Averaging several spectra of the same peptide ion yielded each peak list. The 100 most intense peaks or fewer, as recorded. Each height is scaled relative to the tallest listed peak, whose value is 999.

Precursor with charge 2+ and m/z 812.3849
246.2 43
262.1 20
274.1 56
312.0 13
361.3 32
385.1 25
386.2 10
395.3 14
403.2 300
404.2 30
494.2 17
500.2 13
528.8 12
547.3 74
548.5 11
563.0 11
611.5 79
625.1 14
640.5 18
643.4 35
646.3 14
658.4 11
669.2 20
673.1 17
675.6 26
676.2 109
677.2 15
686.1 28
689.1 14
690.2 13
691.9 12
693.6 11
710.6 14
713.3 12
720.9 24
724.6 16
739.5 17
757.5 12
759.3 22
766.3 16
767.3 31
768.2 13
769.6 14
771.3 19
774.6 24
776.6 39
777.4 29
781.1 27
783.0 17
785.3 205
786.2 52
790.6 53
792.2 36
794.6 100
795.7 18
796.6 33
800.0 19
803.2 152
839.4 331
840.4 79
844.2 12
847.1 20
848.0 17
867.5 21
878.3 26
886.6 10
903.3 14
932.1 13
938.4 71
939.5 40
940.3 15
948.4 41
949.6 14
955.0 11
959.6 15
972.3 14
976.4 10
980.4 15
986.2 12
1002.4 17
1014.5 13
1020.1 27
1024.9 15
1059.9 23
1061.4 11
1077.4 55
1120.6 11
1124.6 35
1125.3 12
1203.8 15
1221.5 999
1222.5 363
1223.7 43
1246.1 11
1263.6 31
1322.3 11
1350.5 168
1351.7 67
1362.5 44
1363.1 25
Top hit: C(cam)LEPWVYEWVSR
Confidence in the match: 0.99
Other possibilities: n/a
Chemical formula: C76H106N18O20S | Monoisotopic mass: 1622.7551 Da | Share of listed intensity explained: 71% | Species: Schizosaccharomyces pombe | Residues whose order the peaks leave open: C1-L2, S11-R12
Fragment matches:
262.1: y2 +SR
361.3: y3 +V
547.3: y4 +W
676.2: y5 +E
839.4: y6 +Y
938.4: y7 +V
1124.6: y8 +W
1221.5: y9 +P
1350.5: y10 +E
274.1: b2 +C(cam)L
403.2: b3 +E
686.1: b5 +PW
785.3: b6 +V
948.4: b7 +Y
1077.4: b8 +E
1263.6: b9 +W
1362.5: b10 +V
385.1: b3-H2O
767.3: b6-H2O
246.2: a2
803.2: p-H2O²⁺
404.2: b3 M+1
677.2: y5 M+1
768.2: b6-H2O M+1
786.2: b6 M+1
840.4: y6 M+1
939.5: y7 M+1
949.6: b7 M+1
1222.5: y9 M+1
1351.7: y10 M+1

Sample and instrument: The sample comes from Schizosaccharomyces pombe. Ions fragmented via CID. Fragment m/z values are accurate only to about 0.5.